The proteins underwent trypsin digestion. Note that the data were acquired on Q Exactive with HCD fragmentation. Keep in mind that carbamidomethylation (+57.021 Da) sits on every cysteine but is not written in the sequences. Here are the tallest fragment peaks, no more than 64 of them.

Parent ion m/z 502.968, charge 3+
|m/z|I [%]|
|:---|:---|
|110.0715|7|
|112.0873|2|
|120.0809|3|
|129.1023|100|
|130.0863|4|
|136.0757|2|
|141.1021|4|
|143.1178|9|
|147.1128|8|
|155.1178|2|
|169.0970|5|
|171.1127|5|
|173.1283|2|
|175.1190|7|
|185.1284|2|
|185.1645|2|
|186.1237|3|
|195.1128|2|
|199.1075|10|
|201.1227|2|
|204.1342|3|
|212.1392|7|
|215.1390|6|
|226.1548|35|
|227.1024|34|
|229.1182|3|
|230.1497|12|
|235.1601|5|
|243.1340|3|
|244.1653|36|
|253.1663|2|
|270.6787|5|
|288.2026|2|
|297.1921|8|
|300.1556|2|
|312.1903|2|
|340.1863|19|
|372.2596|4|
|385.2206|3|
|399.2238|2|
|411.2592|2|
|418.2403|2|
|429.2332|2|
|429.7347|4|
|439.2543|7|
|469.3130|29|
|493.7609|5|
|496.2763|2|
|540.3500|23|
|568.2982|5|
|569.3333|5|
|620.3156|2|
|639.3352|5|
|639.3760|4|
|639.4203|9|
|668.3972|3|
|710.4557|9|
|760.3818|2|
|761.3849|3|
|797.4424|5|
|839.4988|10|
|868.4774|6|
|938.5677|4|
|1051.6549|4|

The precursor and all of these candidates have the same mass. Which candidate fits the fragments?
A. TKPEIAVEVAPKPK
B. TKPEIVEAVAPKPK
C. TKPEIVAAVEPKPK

Candidate B: TKPEIVEAVAPKPK. Matching b and y ions: 14 for A, 19 for B and 12 for C.

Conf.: high, 99%
Peaks accounted for: y1-H2O at 129.1023, y1-NH3 at 130.0863, y1 at 147.1128, b2-H2O at 212.1392, y2-H2O at 226.1548, b2 at 230.1497, y4(2+) at 235.1601, y2 at 244.1653, y5(2+) at 270.6787, internal APK at 297.1921, internal VEA at 300.1556, internal PEI at 340.1863, y3 at 372.2596, b7(2+) at 399.2238, internal PEIV at 439.2543, y4 at 469.3130, y5 at 540.3500, internal PEIVE at 568.2982, b5 at 569.3333, internal PEIVEA at 639.3352, y12(2+) at 639.3760, y6 at 639.4203, b6 at 668.3972, y7 at 710.4557, b7 at 797.4424, y8 at 839.4988, b8 at 868.4774, y9 at 938.5677, y10 at 1051.6549